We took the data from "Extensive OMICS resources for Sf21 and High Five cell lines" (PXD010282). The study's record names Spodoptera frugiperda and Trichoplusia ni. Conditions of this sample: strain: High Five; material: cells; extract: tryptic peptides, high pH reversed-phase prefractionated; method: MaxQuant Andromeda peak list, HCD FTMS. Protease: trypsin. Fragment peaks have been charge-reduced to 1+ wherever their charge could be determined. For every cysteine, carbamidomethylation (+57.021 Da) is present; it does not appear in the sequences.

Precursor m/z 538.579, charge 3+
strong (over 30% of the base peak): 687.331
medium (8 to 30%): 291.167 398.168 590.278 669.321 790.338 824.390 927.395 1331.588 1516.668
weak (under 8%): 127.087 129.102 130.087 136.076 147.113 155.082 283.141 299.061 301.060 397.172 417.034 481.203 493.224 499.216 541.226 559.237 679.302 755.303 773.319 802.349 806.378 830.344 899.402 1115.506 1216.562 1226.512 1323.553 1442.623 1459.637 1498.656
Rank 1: PGQDTYQHPPSDGSK (confidence 99%)
Mods: none | Elemental formula: C68H100N20O26 | Share of listed intensity explained: 88% | Bond coverage: 11 of 14 | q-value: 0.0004 | Peptide ends: one end was not made by the enzyme | Residues whose order the peaks leave open: Y6-Q7, S11-D12, G13-S14
Fragment ions:
m/z 127.087: a2
m/z 129.102: y1-18
m/z 130.087: y1-17
m/z 136.076: immonium Y
m/z 147.113: y1
m/z 155.082: b2
m/z 283.141: b3
m/z 291.167: y3
m/z 397.172: int(PPSD)
m/z 398.168: b4
m/z 481.203: b5-18
m/z 493.224: y5
m/z 499.216: b5
m/z 541.226: int(PPSDGS)
m/z 590.278: y6
m/z 669.321: y7-18
m/z 687.331: y7
m/z 790.338: b7
m/z 806.378: y8-18
m/z 824.390: y8
m/z 899.402: a8
m/z 927.395: b8
m/z 1115.506: y10
m/z 1216.562: y11
m/z 1323.553: b12
m/z 1331.588: y12
m/z 1442.623: y13-17
m/z 1459.637: y13
m/z 1498.656: y14-18
m/z 1516.668: y14